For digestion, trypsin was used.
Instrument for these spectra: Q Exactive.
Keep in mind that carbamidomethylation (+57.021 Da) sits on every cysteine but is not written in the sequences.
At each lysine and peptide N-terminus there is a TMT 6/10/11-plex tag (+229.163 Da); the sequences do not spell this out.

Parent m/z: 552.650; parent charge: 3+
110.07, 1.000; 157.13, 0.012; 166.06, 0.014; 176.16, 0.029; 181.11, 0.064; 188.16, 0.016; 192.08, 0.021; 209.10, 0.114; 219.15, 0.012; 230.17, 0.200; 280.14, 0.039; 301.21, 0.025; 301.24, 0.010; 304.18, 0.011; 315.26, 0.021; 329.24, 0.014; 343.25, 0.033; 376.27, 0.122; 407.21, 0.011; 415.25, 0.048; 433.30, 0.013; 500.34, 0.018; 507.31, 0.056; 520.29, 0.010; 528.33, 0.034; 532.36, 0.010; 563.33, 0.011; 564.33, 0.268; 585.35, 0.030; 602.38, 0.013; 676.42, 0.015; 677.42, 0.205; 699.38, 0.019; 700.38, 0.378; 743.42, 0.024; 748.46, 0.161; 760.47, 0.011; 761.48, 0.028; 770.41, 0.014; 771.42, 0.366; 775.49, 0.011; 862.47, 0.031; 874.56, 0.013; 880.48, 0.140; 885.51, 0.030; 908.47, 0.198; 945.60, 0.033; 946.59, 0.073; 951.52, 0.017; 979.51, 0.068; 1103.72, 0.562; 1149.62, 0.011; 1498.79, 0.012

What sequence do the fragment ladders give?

The precursor is at m/z 552.650, its charge is 3+, and its neutral mass is 1654.928 Da.

y ions, from the C-terminus, starting at water plus a proton (19.018):
y1 376.27: +357.25 = K(+229.16)
y2 507.31: +131.04 = M
y3 564.33: +57.02 = G
y4 677.42: +113.09 = L/I
y5 748.46: +71.04 = A
y6 885.51: +137.05 = H
Gap from the last y ion to MH+: 770.43 = an unread stretch

We read the b series from the N-terminus, starting from a proton (1.007):
b1 301.21: +300.20 = A with the terminal +229.16
b2 415.25: +114.04 = N
b3 528.33: +113.08 = L/I
b4 585.35: +57.02 = G
b5 700.38: +115.03 = D
b6 771.42: +71.04 = A
b7 908.47: +137.05 = H
b8 979.51: +71.04 = A
b10 1149.62: +170.11 = tentatively A + V, or G + L/I, order unknown
Taking water and the last b ion from MH+ leaves 488.30 = tentatively K(+229.16) + M, order unknown

Peptide matched to the spectrum: ANIGDAHALGMK, computed mass 1654.923 Da. The steps do not tell L from I, so the letters chosen there are not shown by the ladders.

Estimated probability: 99%
Peak annotations:
* 110.07 = immonium H
* 700.38 = b5
* 771.42 = b6
* 564.33 = y3
* 677.42 = y4
* 230.17 = cleaved tag
* 908.47 = b7
* 748.46 = y5
* 880.48 = a7
* 376.27 = y1
* 209.10 = int(AH)
* 979.51 = b8
* 181.11 = int(AH-CO)
* 507.31 = y2
* 415.25 = b2
* 280.14 = int(AHA)
* 528.33 = b3
* 585.35 = b4
* 885.51 = y6
* 301.21 = b1
* 743.42 = a6
* 500.34 = a3
* 951.52 = a8
* 1149.62 = b10